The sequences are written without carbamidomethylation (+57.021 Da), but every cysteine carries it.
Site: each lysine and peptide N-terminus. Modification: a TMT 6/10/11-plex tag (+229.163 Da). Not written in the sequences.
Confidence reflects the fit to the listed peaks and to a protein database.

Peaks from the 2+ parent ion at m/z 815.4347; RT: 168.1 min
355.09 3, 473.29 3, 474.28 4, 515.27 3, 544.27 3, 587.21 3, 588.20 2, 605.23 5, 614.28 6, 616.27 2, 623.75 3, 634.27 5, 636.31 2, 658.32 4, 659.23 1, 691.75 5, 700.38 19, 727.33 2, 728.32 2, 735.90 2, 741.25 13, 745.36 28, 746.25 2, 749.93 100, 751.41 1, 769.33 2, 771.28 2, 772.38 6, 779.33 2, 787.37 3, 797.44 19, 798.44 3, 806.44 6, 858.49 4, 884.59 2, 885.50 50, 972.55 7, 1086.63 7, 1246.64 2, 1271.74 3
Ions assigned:
m/z 658.32: y6
m/z 745.36: y7 +S
m/z 858.49: y8 +I
m/z 772.38: b5
m/z 885.50: b6 +I
m/z 972.55: b7 +S
m/z 1271.74: b10 +NGQ
m/z 727.33: y7-H2O
m/z 728.32: y7-NH3
m/z 806.44: p-H2O 2+
m/z 659.23: y6 13C
m/z 746.25: y7 13C
Best candidate: GEQDLISNGQQVL (0.99)
Modified residues: only the fixed ones; Formula: C66[13C]4H117N18[15N]O25; Calculated mass: 1628.8573 Da; Neutral mass: 1628.855 Da; Specificity: one end was not made by the enzyme; Order not fixed by the main ion series: G1-L5, N8-Q10, Q11-L13

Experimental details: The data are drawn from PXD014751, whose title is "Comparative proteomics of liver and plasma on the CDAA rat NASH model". Species sampled: Rattus norvegicus. Experimental condition: strain: Han Wistar (RjHan:WI); time: 12 weeks on diet; diet: CDAA and CSAA animals mixed in one TMT plex. Proteolysis was carried out with trypsin. Recorded with CID fragmentation (instrument: Orbitrap Fusion Lumos). Low-resolution MS/MS; allow 0.5 m/z on fragment masses.